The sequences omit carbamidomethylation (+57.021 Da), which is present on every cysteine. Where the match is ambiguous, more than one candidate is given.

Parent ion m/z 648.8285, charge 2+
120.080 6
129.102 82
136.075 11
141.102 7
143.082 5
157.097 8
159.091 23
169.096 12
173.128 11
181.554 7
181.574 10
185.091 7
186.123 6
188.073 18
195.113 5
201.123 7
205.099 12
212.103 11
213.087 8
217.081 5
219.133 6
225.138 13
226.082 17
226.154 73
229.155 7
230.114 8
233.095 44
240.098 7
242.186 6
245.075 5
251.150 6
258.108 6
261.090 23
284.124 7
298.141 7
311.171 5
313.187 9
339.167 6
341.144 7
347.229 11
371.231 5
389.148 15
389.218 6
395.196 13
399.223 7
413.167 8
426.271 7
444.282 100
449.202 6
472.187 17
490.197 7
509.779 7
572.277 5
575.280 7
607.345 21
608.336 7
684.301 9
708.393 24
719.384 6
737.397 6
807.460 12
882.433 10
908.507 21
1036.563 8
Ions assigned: imm Y at 136.075, y2-H2O at 201.123, y2 at 219.133, a2 at 233.095, b2 at 261.090, internal PKS at 313.187, y3 at 347.229, b3 at 389.148, internal YPK at 389.218, y4-H2O at 426.271, y4 at 444.282, b4-H2O at 472.187, b4 at 490.197, y9-H2O++ at 509.779, y5 at 607.345, y6 at 708.393, y7 at 807.460, y8 at 908.507, y9 at 1036.563
Possible sequences: {"MEQTVTYPKSL": "very strong, 99%"}
Modified residues: none | Chemical formula: C57H93N13O19S | Monoisotopic mass: 1295.6431 Da | Precursor error: -0.5 ppm | Matched intensity: 41% | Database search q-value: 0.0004 | Protein match: Protein kinase C gamma type (PRKCG, P05129) | Species: Homo sapiens | Precursor neutral mass: 1295.642 Da | Stretches of unproven order: M1-E2, S10-L11

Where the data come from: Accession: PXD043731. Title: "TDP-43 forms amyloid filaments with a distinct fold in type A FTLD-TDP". The sample under study is from Homo sapiens. Protein digestion was performed with chymotrypsin. The fragmentation method was HCD, and the measurements were made on Orbitrap Eclipse.